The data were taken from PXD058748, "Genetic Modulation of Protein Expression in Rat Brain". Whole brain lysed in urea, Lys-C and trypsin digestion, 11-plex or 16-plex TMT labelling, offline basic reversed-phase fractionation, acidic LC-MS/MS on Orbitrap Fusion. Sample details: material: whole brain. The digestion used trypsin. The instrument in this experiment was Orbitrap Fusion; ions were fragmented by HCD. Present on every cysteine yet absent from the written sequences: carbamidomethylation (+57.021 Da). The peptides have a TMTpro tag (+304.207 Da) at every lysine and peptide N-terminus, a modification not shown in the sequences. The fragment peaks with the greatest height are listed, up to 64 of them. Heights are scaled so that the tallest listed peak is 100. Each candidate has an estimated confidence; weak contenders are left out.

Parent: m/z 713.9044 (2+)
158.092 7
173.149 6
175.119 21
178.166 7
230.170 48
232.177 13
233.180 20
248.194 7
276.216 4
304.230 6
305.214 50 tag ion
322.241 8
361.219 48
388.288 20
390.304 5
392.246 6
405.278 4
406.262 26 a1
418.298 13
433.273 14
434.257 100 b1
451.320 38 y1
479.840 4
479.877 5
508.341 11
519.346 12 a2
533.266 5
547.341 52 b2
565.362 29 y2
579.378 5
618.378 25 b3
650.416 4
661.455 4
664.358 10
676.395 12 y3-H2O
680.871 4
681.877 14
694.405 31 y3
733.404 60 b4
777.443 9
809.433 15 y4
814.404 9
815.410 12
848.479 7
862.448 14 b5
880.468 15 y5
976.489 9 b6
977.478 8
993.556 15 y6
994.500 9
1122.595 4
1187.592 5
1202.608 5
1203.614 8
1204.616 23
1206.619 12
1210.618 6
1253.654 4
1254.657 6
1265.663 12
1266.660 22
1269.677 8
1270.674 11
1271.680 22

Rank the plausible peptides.
ELADENK
Chance of being right: 0.99

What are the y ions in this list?
y1, y2, y3, y4, y5 and y6.

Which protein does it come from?
Caveolae-associated protein 2 (Cavin2, Q66H98), residues 184 to 190.

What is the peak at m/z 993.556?
It is y6 at m/z 993.556: the last 6 residues (LADENK), charge 1+.

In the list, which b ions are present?
b1, b2, b3, b4, b5 and b6.